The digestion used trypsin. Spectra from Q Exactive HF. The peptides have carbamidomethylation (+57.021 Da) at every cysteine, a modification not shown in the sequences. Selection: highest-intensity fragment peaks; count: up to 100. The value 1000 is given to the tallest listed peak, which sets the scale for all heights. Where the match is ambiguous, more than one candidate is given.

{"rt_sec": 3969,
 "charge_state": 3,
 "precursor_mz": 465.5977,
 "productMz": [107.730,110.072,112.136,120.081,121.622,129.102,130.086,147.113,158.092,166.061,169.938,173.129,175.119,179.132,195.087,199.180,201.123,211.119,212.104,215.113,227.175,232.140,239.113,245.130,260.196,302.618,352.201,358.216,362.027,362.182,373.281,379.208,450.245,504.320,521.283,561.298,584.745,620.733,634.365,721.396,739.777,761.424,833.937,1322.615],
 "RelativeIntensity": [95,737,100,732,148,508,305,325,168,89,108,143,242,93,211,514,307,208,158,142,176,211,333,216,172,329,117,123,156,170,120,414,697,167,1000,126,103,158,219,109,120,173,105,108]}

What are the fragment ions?
521.283	y5
120.081	imm(F)
450.245	y4
379.208	y3
201.123	int IS
175.119	y1
634.365	y6
232.140	y2
761.424	b7
362.182	y3-NH3
158.092	y1-NH3
173.129	int IS-CO
215.113	y2-NH3
561.298	b5
358.216	b3-NH3
352.201	y7-H2O(2+)
721.396	y7

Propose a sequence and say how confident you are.
FKVADISLAAFGR
Reliability: secure, 98%

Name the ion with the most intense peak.
That's y5 at m/z 521.283, in other words the last 5 residues (AAFGR), charge 1+.